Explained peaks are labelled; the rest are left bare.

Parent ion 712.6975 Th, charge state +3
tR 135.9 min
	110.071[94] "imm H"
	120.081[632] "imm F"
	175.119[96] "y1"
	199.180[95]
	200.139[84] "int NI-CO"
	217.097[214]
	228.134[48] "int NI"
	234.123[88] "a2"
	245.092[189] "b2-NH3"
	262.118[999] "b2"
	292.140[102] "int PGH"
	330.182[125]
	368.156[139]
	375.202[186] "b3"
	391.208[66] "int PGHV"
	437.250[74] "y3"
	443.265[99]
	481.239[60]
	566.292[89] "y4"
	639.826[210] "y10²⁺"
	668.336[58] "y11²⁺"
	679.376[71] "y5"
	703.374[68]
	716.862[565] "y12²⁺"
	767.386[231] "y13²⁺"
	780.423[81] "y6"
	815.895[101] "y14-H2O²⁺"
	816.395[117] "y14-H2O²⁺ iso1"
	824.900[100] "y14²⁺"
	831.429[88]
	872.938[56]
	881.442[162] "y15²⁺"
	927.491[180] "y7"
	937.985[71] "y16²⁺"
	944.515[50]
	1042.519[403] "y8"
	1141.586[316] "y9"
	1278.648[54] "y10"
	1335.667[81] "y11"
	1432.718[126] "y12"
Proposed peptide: FNIIDTPGHVDFTIEVYR
Estimated probability: 99%
Formula: C99H146N24O29; Calculated mass: 2135.0688 Da; Mass error: +0.9 ppm; Matched intensity: 85%; Cleavages seen: 15 of 17; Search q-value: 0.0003; Order taken from the database: F1-N2, V16-Y17

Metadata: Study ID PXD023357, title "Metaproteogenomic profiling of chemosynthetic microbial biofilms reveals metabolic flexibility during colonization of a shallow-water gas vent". Recorded for this sample: organism: microbial mat metagenome (Epsilon- and Gammaproteobacteria); material: filamentous microbial biofilm; setting: shallow-water marine gas vent, about 3 m depth; extract: total protein, Laemmli buffer and urea, in-gel trypsin digest; method: label-free nanoLC-MS/MS, C18, Q Exactive HF, data-dependent acquisition. Proteins were cut into peptides with trypsin.